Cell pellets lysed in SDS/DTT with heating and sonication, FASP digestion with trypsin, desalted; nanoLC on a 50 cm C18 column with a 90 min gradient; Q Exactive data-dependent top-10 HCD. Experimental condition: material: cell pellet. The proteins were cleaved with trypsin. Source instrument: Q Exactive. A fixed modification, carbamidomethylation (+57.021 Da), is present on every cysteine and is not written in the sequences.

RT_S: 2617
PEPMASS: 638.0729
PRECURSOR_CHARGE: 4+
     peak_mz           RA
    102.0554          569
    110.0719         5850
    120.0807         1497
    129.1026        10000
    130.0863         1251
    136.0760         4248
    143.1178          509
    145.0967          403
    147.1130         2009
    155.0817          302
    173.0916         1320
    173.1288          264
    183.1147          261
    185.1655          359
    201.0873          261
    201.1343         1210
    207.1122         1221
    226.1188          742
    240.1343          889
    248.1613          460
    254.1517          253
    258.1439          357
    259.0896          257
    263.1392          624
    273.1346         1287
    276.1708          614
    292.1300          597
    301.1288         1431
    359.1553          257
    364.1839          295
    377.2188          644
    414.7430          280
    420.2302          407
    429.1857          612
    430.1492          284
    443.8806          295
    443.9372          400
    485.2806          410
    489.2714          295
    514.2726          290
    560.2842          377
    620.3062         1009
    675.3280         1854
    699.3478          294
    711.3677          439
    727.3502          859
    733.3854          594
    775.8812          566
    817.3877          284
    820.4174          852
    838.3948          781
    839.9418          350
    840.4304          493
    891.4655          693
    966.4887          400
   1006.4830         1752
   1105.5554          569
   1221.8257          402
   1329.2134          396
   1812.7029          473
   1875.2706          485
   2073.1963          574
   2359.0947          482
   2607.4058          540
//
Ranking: {"HYGALQGLNKAETAEKYGEDQVK": "90%"}
Modifications: none
Elemental formula: C111H173N31O38
Bonds covered: 9 of 22
Protein: 2,3-bisphosphoglycerate-dependent phosphoglycerate mutase (gpmA, A0A0B7GTS8)
Residues: 88-110
Neutral mass: 2548.262 Da
Peak annotations: {"imm(E)": 102.0554, "imm(H)": 110.0719, "y(1)-H2O": 129.1026, "y(1)-NH3": 130.0863, "imm(Y)": 136.0760, "y(1)": 147.1130, "a(2)": 273.1346, "internal YGA": 292.1300, "b(2)": 301.1288, "b(7) 2+": 364.1839, "b(4)": 429.1857, "y(4)": 489.2714, "y(6)": 675.3280, "b(7)": 727.3502, "y(7)": 838.3948, "b(8)": 840.4304, "y(8)": 966.4887}